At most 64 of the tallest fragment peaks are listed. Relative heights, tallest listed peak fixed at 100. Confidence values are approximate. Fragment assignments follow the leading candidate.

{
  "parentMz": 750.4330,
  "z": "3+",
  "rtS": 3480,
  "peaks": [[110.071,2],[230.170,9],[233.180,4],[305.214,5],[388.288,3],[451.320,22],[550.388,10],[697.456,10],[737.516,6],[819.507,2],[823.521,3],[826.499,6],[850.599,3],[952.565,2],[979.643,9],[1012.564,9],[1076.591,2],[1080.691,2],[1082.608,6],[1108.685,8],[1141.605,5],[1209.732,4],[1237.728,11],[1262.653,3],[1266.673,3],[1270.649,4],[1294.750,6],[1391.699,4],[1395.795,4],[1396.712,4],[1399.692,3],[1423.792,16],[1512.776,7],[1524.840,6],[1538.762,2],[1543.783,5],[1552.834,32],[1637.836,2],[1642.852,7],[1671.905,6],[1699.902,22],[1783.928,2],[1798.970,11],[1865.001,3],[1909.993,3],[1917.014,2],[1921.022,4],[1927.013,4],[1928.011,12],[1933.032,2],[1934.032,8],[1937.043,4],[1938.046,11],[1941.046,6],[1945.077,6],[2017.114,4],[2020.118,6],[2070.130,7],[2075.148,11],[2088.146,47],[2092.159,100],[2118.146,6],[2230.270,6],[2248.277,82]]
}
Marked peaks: 451.32 y1+ | 550.39 y2+ | 697.46 y3+ | 826.50 y4+ | 1012.56 y6+ | 1141.61 y7+ | 1270.65 y8+ | 1399.69 y9+ | 1512.78 y10+ | 737.52 b1+ | 850.60 b2+ | 979.64 b3+ | 1108.69 b4+ | 1237.73 b5+ | 1294.75 b6+ | 1423.79 b7+ | 1552.83 b8+ | 1699.90 b9+ | 1798.97 b10+ | 1080.69 a4+ | 1209.73 a5+ | 1395.80 a7+ | 1524.84 a8+ | 1671.91 a9+ | 305.21 intact tag
Interpretation: (+304.21)-K(+304.21)LEEEGEEFVK(+304.21)
P(correct): 0.99
Mods: a TMTpro tag on the N-terminus, a TMTpro tag on K1 and a TMTpro tag on K11
Precursor error: -0.0 ppm
Bonds covered: 10 of 10
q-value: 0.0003
Measured neutral mass: 2248.277 Da
Order taken from the database: none

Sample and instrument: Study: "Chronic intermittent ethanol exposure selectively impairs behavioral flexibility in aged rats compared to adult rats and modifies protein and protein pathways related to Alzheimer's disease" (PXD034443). Species: Rattus norvegicus. Recorded for this sample: material: hippocampus; time: young adult (8 weeks old at start); tmt mix: ethanol gavage and water gavage rats; fraction: 20. The proteins underwent trypsin digestion. Spectra were acquired on Q Exactive HF.